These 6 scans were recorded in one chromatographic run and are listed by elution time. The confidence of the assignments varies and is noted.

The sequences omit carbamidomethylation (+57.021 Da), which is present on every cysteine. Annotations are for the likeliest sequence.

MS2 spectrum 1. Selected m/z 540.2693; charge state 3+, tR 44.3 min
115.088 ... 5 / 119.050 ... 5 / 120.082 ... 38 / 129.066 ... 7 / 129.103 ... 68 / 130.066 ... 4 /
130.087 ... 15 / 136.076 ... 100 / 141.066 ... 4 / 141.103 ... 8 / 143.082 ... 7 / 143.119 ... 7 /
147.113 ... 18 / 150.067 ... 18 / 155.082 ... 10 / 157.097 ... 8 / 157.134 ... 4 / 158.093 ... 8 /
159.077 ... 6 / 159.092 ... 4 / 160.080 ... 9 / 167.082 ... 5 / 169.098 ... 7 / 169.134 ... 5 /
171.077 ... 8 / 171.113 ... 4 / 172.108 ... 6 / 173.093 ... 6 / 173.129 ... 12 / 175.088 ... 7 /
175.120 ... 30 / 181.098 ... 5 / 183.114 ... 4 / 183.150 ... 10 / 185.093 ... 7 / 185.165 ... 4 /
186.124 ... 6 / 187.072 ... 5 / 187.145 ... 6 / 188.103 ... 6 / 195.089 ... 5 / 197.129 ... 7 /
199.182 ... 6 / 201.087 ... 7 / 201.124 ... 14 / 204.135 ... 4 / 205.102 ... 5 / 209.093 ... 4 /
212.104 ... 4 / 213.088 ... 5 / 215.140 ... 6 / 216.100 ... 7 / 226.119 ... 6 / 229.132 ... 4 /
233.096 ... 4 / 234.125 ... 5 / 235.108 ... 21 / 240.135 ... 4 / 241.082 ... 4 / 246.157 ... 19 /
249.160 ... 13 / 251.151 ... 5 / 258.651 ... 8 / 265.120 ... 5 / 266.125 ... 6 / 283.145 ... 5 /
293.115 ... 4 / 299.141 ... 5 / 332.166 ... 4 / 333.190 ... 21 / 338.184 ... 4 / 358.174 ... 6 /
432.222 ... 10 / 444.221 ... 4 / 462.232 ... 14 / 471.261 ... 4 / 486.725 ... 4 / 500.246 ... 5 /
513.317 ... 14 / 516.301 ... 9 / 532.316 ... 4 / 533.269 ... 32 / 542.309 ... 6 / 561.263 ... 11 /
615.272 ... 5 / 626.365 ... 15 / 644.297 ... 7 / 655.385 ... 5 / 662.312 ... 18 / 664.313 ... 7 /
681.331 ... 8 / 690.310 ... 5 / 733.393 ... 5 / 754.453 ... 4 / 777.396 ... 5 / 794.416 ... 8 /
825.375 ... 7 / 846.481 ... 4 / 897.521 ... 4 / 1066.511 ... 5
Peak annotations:
  136.076 imm(Y)
  158.093 y1-NH3
  175.120 y1
  188.103 a2
  216.100 b2
  229.132 y2-NH3
  246.157 y2
  266.125 HGA internal
  332.166 b7-H2O++
  333.190 y3
  338.184 SIH internal
  444.221 y4-H2O
  462.232 y4
  533.269 y5
  644.297 y6-H2O
  662.312 y6
  664.313 b7-NH3
  681.331 b7
  777.396 b8-NH3
  794.416 b8
  825.375 y7
  1066.511 y10
Candidates, best first:
1) NTSIHGALYEAESAR - 0.99
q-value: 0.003 | Precursor neutral mass: 1617.786 Da

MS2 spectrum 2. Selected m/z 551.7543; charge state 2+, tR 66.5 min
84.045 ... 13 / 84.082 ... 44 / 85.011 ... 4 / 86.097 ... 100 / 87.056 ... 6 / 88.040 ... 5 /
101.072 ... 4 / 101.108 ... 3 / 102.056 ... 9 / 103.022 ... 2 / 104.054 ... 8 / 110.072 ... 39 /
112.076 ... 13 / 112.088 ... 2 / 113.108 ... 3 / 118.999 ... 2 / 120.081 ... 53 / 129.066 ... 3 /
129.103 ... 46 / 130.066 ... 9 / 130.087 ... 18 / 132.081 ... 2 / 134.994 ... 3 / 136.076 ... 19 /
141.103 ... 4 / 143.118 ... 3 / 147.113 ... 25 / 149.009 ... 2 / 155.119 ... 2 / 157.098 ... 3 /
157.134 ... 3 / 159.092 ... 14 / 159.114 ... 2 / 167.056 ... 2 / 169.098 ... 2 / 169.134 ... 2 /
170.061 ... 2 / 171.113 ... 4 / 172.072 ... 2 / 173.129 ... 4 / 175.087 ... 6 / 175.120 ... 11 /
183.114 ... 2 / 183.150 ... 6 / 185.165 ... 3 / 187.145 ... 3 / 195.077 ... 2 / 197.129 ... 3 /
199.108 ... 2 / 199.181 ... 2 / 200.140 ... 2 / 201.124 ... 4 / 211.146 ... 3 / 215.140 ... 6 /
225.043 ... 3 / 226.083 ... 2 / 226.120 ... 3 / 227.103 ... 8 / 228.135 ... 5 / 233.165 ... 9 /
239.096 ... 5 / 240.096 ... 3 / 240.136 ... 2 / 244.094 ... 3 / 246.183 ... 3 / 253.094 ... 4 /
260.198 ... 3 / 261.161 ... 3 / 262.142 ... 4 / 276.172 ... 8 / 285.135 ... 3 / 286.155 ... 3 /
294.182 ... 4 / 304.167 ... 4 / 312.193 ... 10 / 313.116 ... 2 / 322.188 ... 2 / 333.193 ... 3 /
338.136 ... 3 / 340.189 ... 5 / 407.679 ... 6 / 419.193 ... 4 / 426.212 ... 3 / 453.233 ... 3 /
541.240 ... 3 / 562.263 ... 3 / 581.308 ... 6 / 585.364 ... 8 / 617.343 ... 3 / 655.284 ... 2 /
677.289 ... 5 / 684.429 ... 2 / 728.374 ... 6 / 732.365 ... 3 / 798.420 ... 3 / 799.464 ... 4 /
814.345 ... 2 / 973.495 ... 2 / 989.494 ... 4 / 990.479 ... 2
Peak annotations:
  84.082 imm(K-NH3)
  86.097 imm(L/I)
  88.040 imm(D)
  101.108 imm(K)
  110.072 imm(H)
  120.081 imm(F)
  129.103 y1-H2O
  130.087 y1-NH3
  147.113 y1
  159.092 imm(W)
  261.161 a2
  262.142 y2
  407.679 y7++
  426.212 b3
  541.240 b4
  562.263 y5
  655.284 b6
  677.289 y6
  814.345 y7
Candidates, best first:
1) (fo)-FLHDGGWDK - 0.60
Precursor neutral mass: 1101.494 Da

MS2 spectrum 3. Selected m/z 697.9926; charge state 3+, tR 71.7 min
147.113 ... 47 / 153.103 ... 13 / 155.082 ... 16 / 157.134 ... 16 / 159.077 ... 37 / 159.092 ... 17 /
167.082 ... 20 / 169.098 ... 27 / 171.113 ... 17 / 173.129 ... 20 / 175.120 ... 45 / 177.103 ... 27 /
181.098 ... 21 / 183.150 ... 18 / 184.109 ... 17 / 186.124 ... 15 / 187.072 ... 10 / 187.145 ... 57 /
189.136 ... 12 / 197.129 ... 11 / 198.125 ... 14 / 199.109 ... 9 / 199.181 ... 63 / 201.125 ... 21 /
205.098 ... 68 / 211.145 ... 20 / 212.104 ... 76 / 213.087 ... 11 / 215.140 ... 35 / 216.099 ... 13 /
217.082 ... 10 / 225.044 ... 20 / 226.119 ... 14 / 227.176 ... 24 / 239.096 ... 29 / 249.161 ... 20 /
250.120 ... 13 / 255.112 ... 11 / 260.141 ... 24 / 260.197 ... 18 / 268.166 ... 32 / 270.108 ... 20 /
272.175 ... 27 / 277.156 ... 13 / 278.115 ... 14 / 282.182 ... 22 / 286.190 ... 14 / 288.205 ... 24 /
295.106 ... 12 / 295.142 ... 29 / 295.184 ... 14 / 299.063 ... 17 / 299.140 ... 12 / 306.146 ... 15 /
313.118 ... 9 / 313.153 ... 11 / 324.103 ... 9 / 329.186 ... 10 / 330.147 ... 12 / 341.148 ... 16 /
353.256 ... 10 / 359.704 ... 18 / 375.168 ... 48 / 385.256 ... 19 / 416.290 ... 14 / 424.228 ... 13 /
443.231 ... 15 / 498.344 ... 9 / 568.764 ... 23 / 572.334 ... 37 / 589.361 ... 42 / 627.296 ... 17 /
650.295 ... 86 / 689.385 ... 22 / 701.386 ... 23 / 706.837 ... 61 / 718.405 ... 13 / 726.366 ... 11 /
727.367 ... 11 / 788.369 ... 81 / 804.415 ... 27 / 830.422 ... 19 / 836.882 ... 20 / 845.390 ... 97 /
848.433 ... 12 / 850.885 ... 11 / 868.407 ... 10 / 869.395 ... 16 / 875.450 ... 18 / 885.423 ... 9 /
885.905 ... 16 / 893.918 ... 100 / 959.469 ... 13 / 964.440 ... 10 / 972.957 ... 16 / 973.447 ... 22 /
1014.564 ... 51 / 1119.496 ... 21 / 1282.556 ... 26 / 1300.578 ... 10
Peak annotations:
  175.120 y1
  177.103 a2
  205.098 b2
  295.142 TPN-H2O internal
  295.184 y4++
  306.146 b3
  313.153 TPN internal
  359.704 y5++
  375.168 PNY internal
  424.228 y6++
  568.764 y8++
  572.334 y4-NH3
  589.361 y4
  650.295 y9++
  706.837 y10++
  718.405 y5
  788.369 y11++
  830.422 y6-NH3
  836.882 y12-NH3++
  845.390 y12++
  893.918 y13++
  959.469 y7-NH3
  964.440 y15-NH3++
  972.957 y15++
  1119.496 y8-NH3
  1282.556 y9-NH3
Candidates, best first:
1) FGTPNYLYCEEEPFR(me)R - 0.80
2) FGTPNYLYCEEEPFRR(me) - 0.05
Same sequence; the site is what is uncertain.
Precursor neutral mass: 2090.956 Da

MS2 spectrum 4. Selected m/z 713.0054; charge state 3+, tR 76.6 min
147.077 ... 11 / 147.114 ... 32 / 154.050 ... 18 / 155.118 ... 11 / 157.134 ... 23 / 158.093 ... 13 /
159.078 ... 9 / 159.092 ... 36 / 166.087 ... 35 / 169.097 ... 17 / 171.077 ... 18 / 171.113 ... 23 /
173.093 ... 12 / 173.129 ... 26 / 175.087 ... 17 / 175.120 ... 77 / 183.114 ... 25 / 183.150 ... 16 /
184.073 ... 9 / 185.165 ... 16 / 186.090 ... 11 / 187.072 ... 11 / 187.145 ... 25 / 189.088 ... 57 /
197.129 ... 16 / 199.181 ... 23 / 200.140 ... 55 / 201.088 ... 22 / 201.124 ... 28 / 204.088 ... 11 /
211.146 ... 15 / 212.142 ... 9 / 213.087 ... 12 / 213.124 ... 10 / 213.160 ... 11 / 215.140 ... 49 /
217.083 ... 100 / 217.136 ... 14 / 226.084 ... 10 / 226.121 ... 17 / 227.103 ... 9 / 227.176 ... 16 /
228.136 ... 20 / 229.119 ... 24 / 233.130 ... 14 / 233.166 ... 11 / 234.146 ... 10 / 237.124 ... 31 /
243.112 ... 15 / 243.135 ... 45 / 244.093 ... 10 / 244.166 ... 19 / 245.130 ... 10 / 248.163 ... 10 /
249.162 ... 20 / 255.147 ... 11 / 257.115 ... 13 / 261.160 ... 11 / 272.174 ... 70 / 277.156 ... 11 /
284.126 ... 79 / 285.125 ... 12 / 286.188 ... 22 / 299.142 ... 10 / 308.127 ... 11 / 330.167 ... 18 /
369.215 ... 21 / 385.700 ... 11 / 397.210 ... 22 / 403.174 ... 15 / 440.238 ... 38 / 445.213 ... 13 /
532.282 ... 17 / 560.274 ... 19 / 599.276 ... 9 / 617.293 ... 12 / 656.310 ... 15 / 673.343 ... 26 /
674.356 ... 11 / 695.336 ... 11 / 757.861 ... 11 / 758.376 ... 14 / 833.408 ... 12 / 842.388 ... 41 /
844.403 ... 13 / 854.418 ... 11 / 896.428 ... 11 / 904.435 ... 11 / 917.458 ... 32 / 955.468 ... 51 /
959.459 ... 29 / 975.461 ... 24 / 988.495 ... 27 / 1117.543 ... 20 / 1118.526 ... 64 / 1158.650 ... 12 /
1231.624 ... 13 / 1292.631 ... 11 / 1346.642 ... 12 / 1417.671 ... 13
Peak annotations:
  158.093 y1-NH3
  175.120 y1
  189.088 a2
  217.083 b2
  284.126 PAD internal
  330.167 b3
  397.210 PADL internal
  440.238 y3
  560.274 PADLY internal
  656.310 y5
  695.336 y6-H2O
  757.861 y13++
  842.388 y7
  955.468 y8
  1118.526 y9
  1231.624 y10
  1346.642 y11
  1417.671 y12
Candidates, best first:
1) SELEYPADLYLEGTDQHR via the M+1 peak - 0.99
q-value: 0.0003 | Precursor neutral mass: 2135.994 Da (M+1 peak)

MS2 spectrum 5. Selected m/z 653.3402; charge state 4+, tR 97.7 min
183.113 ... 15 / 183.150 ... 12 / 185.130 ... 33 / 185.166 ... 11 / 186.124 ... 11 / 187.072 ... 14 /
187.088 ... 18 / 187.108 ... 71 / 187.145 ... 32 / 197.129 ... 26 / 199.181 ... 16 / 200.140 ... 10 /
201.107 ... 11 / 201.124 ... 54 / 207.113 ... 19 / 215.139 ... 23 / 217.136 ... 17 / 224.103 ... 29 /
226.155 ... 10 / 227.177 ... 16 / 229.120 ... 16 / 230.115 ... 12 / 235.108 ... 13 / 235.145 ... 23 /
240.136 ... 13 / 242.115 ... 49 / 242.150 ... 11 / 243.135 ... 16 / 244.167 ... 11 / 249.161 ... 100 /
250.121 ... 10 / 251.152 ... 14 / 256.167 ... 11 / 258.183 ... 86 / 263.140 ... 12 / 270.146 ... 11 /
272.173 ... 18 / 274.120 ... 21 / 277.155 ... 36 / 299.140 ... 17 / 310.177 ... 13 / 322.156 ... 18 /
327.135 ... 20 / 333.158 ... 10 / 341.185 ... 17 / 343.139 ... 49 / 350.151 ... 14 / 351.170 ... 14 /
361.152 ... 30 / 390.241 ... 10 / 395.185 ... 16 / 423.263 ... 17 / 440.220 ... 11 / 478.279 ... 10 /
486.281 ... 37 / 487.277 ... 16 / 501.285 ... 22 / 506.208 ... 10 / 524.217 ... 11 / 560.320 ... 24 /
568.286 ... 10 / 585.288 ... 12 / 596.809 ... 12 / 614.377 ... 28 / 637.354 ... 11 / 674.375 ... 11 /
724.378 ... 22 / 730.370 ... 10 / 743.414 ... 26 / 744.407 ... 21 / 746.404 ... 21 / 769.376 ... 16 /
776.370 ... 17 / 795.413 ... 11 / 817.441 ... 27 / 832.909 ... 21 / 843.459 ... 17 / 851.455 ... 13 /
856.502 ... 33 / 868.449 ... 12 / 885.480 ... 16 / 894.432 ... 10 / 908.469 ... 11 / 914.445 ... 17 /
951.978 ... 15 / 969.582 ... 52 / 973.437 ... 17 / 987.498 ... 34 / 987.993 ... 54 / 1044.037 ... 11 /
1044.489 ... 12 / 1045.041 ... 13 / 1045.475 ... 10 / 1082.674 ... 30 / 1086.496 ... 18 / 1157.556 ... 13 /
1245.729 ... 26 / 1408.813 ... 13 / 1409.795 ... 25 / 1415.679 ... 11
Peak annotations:
  242.115 b3-H2O
  310.177 y2
  341.185 b4-H2O
  423.263 y3
  501.285 y8++
  560.320 y4
  746.404 y5
  817.441 y6
  908.469 y15++
  951.978 y16++
  987.498 y17++
  987.993 y17++ iso1
  1044.037 y18++
Candidates, best first:
1) ASTVYLASDLDREGEAIAWHLYK via the M+2 peak - 0.90
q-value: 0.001 | Precursor neutral mass: 2609.332 Da (M+2 peak)

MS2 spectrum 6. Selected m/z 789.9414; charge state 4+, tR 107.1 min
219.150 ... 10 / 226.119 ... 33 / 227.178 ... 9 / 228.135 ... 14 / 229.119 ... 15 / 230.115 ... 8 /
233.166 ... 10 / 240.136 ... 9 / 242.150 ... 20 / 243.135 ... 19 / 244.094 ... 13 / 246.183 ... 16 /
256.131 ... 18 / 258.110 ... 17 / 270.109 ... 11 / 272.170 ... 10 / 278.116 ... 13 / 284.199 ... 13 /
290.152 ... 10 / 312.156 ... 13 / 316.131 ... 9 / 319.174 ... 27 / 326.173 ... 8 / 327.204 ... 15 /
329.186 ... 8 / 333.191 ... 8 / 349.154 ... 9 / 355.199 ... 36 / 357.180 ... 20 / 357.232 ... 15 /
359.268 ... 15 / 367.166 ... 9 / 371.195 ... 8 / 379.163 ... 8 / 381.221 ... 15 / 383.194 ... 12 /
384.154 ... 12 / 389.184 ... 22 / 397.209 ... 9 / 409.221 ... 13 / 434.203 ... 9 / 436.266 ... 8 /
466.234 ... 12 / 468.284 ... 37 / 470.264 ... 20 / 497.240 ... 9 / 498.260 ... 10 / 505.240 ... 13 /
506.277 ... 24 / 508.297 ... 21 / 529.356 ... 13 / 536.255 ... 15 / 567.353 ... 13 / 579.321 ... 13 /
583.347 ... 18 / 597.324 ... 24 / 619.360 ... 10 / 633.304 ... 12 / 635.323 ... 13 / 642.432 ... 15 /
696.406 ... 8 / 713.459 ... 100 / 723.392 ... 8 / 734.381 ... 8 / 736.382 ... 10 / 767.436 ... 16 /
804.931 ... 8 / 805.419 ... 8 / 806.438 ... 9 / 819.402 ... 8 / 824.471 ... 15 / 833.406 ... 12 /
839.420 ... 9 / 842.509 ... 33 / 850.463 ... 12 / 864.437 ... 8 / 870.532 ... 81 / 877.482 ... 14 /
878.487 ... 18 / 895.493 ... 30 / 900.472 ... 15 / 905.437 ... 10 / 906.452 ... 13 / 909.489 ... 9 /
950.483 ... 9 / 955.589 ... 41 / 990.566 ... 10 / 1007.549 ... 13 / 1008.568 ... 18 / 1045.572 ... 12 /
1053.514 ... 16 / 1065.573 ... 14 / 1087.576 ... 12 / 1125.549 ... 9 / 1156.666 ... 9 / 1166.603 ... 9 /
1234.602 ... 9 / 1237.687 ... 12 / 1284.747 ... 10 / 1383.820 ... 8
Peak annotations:
  228.135 GIG internal
  242.150 IGA internal
  246.183 y2
  256.131 PSA internal
  284.199 AVI internal
  329.186 TGIG internal
  355.199 a4
  357.232 y7++
  359.268 y3
  383.194 b4
  389.184 PQY internal
  397.209 GPEL internal
  468.284 PSAVI internal
  498.260 PELTG internal
  536.255 PQYF internal
  567.353 PSAVIV internal
  579.321 b6-H2O
  597.324 b6
  635.323 PQYFV internal
  713.459 y7
  767.436 b8
  806.438 b9-H2O
  842.509 y8
  877.482 b10-H2O
  878.487 b10-H2O iso1
  895.493 b10
  955.589 y9
  990.566 b11-H2O
  1237.687 b13
  1284.747 y12
  1383.820 y13
Candidates, best first:
1) VGPELTGIGAIQTPQYFVESILEPSAVIVK via the M+1 peak - 0.90
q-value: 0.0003 | Precursor neutral mass: 3155.736 Da (M+1 peak)

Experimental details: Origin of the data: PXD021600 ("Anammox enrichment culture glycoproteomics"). Species listed for the study: Candidatus Kuenenia stuttgartensis and Candidatus Brocadia sapporoensis. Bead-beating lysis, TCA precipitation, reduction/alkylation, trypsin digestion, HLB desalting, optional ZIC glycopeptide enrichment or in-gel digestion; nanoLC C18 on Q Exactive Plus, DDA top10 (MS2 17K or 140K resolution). Recorded for this sample: material: enrichment culture biomass. The proteins underwent trypsin digestion. The technique used to fragment the peptides was HCD.